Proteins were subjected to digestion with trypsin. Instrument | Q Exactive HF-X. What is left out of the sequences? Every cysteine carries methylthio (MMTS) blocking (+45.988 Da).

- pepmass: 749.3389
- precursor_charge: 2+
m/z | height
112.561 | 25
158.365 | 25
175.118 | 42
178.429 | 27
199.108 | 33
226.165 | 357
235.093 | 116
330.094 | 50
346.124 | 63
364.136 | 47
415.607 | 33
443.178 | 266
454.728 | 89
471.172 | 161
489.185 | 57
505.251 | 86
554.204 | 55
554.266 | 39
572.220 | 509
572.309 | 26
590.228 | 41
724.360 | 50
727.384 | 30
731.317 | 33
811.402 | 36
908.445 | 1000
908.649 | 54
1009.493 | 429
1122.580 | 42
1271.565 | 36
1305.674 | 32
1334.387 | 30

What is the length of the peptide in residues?
The peptide is 13 residues long.

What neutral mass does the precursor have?
(m/z − 1.00728) × 2 = 1496.663 Da.

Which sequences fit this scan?
  EPCITPSGITYDR | 0.99

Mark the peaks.
ion	m/z
y8	908.45
b5-H2O	572.22
y9	1009.49
b4-H2O	471.17
y8 2+	454.73
y9 2+	505.25
CIT-H2O internal	346.12
b4	489.19
y6	724.36
CIT internal	364.14
y10	1122.58
y1	175.12
b5	590.23
y4	554.27
y11	1271.57
y7	811.40
a2	199.11

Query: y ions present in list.
y1, y4, y6, y7, y8, y9, y10 and y11.